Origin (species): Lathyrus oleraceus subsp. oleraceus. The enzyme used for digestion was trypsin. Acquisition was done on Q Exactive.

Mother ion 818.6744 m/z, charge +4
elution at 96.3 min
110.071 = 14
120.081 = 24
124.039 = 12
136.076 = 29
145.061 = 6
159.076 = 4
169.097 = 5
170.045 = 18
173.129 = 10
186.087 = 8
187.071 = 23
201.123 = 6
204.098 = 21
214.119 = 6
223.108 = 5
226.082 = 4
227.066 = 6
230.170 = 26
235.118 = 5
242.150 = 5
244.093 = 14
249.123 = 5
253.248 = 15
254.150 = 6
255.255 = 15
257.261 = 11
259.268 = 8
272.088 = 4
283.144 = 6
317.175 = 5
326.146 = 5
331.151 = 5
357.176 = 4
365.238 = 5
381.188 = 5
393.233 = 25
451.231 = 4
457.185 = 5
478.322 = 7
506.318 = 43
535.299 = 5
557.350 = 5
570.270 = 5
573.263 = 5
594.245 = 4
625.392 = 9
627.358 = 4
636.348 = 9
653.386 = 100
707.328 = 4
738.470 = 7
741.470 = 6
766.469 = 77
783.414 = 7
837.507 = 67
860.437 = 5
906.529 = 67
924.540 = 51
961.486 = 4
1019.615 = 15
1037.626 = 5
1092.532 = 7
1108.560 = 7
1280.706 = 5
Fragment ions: y2 204.098; b1 393.233; b2 506.318; b3 653.386; b4 766.469; b5 837.507; b6 924.540; b7 1037.626; b9 1280.706; y2-H2O 186.087; y2-NH3 187.071; b6-H2O 906.529; b7-H2O 1019.615; a1 365.238; a2 478.322; a3 625.392; a4 738.470; internal AS 159.076; internal SL-CO 173.129; internal SL 201.123; internal VN 214.119; internal HP 235.118; internal LQ 242.150; internal QD 244.093; internal FT 249.123; internal PNGG 326.146; internal LQD 357.176; internal PNGGM 457.185; internal PNGGMI 570.270; H immonium 110.071; F immonium 120.081; Y immonium 136.076; whole tag 230.170
Top candidate: [+229.1629]-YLFLASLQDSSYFTGQVLHPNGGMIVNA
Confidence in the match: high, 90%
PTMs: a TMT 6/10/11-plex tag on the N-terminus
Calculated mass: 3270.6586 Da
Error: +3.0 ppm
Explained intensity: 77%
Bond coverage: 9 of 27
From protein: NADPH-dependent aldehyde reductase 1 (KIW84_040221, A0A9D4X4R2)
Residues the ladder does not order: Q8-D9, S10-V26, N27-A28